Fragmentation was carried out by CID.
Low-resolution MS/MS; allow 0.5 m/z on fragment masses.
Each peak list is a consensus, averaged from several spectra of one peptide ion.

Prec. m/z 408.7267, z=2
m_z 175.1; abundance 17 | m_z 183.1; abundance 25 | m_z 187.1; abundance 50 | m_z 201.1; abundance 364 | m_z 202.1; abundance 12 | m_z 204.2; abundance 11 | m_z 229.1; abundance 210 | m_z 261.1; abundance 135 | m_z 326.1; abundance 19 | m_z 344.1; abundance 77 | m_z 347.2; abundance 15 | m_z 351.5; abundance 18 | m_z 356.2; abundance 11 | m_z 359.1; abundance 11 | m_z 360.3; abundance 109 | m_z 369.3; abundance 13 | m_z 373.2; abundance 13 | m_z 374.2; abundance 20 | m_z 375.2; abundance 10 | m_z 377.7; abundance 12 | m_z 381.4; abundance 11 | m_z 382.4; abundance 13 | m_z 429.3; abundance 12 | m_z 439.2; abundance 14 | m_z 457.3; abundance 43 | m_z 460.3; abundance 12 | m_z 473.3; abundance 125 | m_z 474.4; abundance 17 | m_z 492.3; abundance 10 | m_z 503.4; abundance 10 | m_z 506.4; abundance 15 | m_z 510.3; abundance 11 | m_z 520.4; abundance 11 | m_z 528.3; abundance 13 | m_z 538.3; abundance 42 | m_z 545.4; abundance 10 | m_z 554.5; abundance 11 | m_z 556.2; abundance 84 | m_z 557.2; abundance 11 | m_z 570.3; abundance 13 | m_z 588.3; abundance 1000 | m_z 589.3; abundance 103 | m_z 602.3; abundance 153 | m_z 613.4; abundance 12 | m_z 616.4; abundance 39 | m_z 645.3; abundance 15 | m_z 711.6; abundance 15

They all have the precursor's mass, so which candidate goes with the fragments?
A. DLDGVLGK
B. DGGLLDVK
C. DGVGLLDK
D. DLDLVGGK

Option D, DLDLVGGK.

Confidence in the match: confident
Fragment matches: y3 = 261.1; y4 = 360.3; y5 = 473.3; y6 = 588.3; b2 = 229.1; b3 = 344.1; b4 = 457.3; b5 = 556.2; y2-17 = 187.1; b5-18 = 538.3; a2 = 201.1; y5 M+1 = 474.4; b5 M+1 = 557.2; y6 M+1 = 589.3